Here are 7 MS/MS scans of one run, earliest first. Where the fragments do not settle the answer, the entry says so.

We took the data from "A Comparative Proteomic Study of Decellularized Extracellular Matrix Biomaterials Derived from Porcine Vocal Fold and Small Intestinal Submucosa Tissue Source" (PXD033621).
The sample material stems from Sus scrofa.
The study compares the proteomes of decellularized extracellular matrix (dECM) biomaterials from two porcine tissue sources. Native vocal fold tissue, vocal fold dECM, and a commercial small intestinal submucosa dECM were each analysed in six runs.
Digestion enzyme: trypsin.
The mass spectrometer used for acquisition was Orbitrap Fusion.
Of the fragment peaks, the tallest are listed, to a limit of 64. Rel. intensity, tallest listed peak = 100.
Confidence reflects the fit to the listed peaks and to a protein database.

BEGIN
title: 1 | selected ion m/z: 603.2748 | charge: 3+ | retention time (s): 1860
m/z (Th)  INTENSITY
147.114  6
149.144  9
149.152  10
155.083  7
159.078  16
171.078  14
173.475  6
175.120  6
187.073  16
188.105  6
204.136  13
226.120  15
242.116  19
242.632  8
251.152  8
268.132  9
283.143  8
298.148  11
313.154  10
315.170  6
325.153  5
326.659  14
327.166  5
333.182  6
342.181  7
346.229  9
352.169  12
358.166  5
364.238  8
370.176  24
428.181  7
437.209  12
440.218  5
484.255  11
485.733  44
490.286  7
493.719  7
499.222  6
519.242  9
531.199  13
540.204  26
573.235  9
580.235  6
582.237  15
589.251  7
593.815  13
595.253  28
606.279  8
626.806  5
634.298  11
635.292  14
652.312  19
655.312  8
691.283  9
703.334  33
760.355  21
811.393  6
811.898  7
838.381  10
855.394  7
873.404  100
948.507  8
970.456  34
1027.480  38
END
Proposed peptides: {"GEP(ox)GAAGPQGPP(ox)GPSGEEGK": "70%"}
Assigned peaks: 873.404 -> y9 | 485.733 -> y10++ | 1027.480 -> y11 | 970.456 -> y10 | 703.334 -> y7 | 370.176 -> internal-P(ox)GAAG | 760.355 -> y8 | 242.116 -> internal-P(ox)GA | 187.073 -> b2 | 159.078 -> a2 | 226.120 -> internal-PQ | 171.078 -> internal-P(ox)G | 635.292 -> b8-H2O | 204.136 -> y2 | 352.169 -> y7++ | 437.209 -> y9++ | 313.154 -> internal-P(ox)GAA | 838.381 -> b10 | 268.132 -> internal-GPP(ox) | 519.242 -> y5 | 606.279 -> y6 | 283.143 -> internal-GPQ | 655.312 -> y14++ | 155.083 -> internal-GP | 428.181 -> b5 | 589.251 -> y6-NH3 | 811.898 -> y18++ isotope | 855.394 -> y9-H2O | 147.114 -> y1 | 333.182 -> y3 | 499.222 -> b6 | 811.393 -> y18++ | 315.170 -> y3-H2O | 626.806 -> y13++ | 325.153 -> internal-GPP(ox)G

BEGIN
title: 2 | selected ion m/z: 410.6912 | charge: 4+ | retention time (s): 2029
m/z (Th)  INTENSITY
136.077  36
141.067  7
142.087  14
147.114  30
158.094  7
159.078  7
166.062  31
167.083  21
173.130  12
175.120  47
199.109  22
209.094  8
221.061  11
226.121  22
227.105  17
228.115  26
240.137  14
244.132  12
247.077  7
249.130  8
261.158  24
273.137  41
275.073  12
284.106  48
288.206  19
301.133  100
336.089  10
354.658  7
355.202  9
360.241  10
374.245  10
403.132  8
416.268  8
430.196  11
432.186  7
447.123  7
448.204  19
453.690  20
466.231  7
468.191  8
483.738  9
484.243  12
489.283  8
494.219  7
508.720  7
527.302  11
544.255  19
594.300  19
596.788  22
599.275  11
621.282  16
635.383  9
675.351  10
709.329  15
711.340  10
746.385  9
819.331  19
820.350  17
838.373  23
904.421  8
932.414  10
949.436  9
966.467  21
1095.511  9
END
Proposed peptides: {"FYHPEKEDGM(diox)LNK": "90%"}
Molecular formula: C72H106N18O24S; Share of listed intensity explained: 30%; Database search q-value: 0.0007
Assigned peaks: 136.077 -> Y immonium | 147.114 -> y1 | 261.158 -> y2 | 838.373 -> y7 | 596.788 -> y10++ | 966.467 -> y8 | 594.300 -> y5 | 448.204 -> b3 | 709.329 -> y6 | 484.243 -> internal-PEKE | 244.132 -> y2-NH3 | 430.196 -> b3-H2O | 599.275 -> internal-PEKED | 336.089 -> internal-DGM(diox) | 374.245 -> y3 | 355.202 -> internal-PEK | 949.436 -> y8-NH3 | 1095.511 -> y9 | 483.738 -> y8++

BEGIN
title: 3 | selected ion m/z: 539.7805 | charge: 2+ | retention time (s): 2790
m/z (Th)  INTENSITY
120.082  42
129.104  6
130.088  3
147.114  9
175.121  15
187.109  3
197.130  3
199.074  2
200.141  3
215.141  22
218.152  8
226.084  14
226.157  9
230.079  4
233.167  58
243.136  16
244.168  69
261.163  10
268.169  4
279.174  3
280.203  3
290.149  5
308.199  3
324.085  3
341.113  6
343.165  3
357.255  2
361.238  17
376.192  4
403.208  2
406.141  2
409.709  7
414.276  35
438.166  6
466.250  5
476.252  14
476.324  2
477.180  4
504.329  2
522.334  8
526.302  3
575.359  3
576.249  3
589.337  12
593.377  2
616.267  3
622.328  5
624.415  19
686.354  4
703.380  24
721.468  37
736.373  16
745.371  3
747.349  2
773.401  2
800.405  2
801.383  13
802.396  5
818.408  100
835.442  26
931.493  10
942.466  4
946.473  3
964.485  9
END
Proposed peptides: {"FIDNLK(cm)DR": "75%"}
Assigned peaks: 818.408 -> y6 | 233.167 -> a2 | 120.082 -> F immonium | 703.380 -> y5 | 175.121 -> y1 | 476.252 -> y3 | 801.383 -> y6-NH3 | 589.337 -> y4 | 931.493 -> y7 | 261.163 -> b2 | 409.709 -> y6++ | 466.250 -> y7++ | 290.149 -> y2 | 230.079 -> internal-DN | 686.354 -> y5-NH3 | 376.192 -> b3 | 343.165 -> internal-IDN | 800.405 -> y6-H2O

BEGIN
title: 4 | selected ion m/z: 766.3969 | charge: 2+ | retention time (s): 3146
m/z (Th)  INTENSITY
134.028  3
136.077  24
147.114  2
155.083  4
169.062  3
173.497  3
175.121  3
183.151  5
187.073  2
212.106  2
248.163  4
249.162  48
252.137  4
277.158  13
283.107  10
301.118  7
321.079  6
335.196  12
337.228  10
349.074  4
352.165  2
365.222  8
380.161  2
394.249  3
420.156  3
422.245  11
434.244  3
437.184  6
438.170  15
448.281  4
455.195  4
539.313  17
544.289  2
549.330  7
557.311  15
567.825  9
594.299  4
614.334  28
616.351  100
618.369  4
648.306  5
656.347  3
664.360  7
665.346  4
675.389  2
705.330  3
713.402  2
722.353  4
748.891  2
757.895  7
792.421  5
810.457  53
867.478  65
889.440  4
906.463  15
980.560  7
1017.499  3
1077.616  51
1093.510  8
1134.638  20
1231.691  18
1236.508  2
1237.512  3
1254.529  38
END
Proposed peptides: {"EGNPGPLGPVGP(ox)P(ox)GVR": "70%"}
Assigned peaks: 616.351 -> y13++ | 867.478 -> y9 | 810.457 -> y8 | 1077.616 -> y11 | 614.334 -> y6 | 1134.638 -> y12 | 1231.691 -> y13 | 539.313 -> y11++ | 557.311 -> y5 | 438.170 -> b5-NH3 | 422.245 -> internal-PGPLG | 283.107 -> b3-H2O | 567.825 -> y12++ | 365.222 -> internal-PGPL | 980.560 -> y10 | 757.895 -> precursor-NH3++ | 301.118 -> b3 | 437.184 -> b5-H2O | 648.306 -> b7-NH3 | 722.353 -> b8 | 155.083 -> internal-PG | 252.137 -> internal-PGP | 455.195 -> b5 | 175.121 -> y1 | 705.330 -> b8-NH3 | 434.244 -> y9++ | 169.062 -> b2-H2O | 380.161 -> b4-H2O | 187.073 -> b2 | 212.106 -> internal-NP | 713.402 -> y7

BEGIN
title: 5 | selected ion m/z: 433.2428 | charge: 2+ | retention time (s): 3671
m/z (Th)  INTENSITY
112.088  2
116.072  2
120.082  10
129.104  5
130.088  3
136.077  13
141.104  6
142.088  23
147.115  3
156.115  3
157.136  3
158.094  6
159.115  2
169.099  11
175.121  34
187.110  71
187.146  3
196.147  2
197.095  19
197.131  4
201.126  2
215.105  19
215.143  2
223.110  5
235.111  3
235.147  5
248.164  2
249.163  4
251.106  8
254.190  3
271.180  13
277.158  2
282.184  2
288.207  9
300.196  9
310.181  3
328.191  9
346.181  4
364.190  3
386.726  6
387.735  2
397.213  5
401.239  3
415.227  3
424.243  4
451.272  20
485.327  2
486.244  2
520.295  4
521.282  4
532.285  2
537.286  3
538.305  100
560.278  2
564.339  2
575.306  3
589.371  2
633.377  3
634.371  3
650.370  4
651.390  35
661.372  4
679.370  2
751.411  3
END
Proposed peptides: {"(fo)-LSVSYLR": "90%"}
Molecular formula: C39H64N10O12; Share of listed intensity explained: 68%; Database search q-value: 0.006
Assigned peaks: 538.305 -> y4 | 187.110 -> internal-SV | 175.121 -> y1 | 142.088 -> b1 | 451.272 -> y3 | 271.180 -> y2-NH3 | 136.077 -> Y immonium | 169.099 -> internal-SV-H2O | 288.207 -> y2 | 328.191 -> b3 | 300.196 -> a3 | 251.106 -> internal-SY | 158.094 -> y1-NH3 | 223.110 -> internal-SY-CO | 397.213 -> b4-H2O | 249.163 -> internal-YL-CO | 424.243 -> precursor-H2O++ | 521.282 -> y4-NH3 | 520.295 -> y4-H2O | 346.181 -> internal-SYL-H2O | 310.181 -> b3-H2O | 415.227 -> b4 | 364.190 -> internal-SYL | 159.115 -> internal-SV-CO | 112.088 -> R-NH3 immonium | 201.126 -> a2 | 560.278 -> b5-H2O | 277.158 -> internal-YL

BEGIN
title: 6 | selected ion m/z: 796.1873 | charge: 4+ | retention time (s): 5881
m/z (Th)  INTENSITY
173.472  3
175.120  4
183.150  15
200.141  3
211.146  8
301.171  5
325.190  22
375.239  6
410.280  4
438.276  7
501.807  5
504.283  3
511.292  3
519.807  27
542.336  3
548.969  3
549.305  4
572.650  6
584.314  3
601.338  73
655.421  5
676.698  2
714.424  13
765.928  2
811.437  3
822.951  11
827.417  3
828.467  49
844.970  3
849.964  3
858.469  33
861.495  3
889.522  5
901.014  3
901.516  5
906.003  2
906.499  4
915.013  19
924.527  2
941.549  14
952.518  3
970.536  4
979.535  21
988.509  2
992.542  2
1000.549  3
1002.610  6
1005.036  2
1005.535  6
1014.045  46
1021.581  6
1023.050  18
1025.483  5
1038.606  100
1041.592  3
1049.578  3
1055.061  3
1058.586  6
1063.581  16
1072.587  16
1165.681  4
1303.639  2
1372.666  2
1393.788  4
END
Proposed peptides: {"K(cm)LNKLSFLYLDHNALESVPLNLPESLR": "40%", "KLNK(cm)LSFLYLDHNALESVPLNLPESLR": "35%"}
Assigned peaks (first sequence): 1038.606 -> y9 | 601.338 -> y5 | 828.467 -> y7 | 1014.045 -> b17-H2O++ | 858.469 -> b14++ | 519.807 -> y9++ | 325.190 -> internal-PLN | 979.535 -> b16++ | 915.013 -> b15++ | 1023.050 -> b17++ | 1063.581 -> b18-H2O++ | 1072.587 -> b18++ | 183.150 -> internal-PL-CO | 941.549 -> y8 | 714.424 -> y6 | 822.951 -> b13++ | 211.146 -> internal-PL | 438.276 -> internal-PLNL | 1021.581 -> y9-NH3 | 572.650 -> b14+++ | 1002.610 -> b8 | 375.239 -> y3 | 655.421 -> b5 | 889.522 -> b7 | 301.171 -> y5++ | 501.807 -> b8++ | 906.499 -> b15-NH3++ | 175.120 -> y1 | 549.305 -> b13+++ isotope | 970.536 -> b16-H2O++ | 1393.788 -> b11 | 1165.681 -> b9 | 511.292 -> y9-NH3++ | 811.437 -> y7-NH3 | 584.314 -> y5-NH3 | 504.283 -> y4 | 849.964 -> b14-NH3++ | 548.969 -> b13+++ | 542.336 -> b4 | 765.928 -> b12++ | 924.527 -> y8-NH3 | 906.003 -> b15-H2O++

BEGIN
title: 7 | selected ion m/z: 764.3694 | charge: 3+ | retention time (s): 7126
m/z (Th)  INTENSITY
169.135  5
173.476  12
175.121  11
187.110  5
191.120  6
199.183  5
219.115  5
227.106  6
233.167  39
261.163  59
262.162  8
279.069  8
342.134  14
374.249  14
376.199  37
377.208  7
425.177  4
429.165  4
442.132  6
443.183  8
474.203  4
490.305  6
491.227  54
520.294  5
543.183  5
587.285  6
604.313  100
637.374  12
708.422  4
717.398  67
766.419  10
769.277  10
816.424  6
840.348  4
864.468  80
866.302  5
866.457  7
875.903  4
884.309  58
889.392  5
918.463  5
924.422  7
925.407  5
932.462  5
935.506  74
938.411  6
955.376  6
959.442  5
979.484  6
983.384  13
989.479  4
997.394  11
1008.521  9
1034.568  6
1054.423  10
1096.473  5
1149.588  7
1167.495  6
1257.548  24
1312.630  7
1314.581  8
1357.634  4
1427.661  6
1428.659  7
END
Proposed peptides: {"IFLPEDTYM(diox)DVAFLLDNSR": "90%"}
Molecular formula: C103H155N23O34S; Share of listed intensity explained: 71%; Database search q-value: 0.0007
Assigned peaks: 604.313 -> y5 | 864.468 -> y7 | 935.506 -> y8 | 717.398 -> y6 | 261.163 -> b2 | 491.227 -> y4 | 233.167 -> a2 | 376.199 -> y3 | 1257.548 -> b10 | 342.134 -> internal-PED | 374.249 -> b3 | 175.121 -> y1 | 769.277 -> internal-PEDTYM(diox) | 279.069 -> internal-M(diox)D | 443.183 -> internal-PEDT | 1312.630 -> y11 | 1428.659 -> b12 isotope | 442.132 -> internal-YM(diox)D | 1034.568 -> y9 | 191.120 -> internal-AF-CO | 227.106 -> internal-PE | 816.424 -> b7 | 1427.661 -> b12 | 587.285 -> y5-NH3 | 979.484 -> b8 | 219.115 -> internal-AF | 543.183 -> internal-DTYM(diox) | 959.442 -> y16++ | 474.203 -> y4-NH3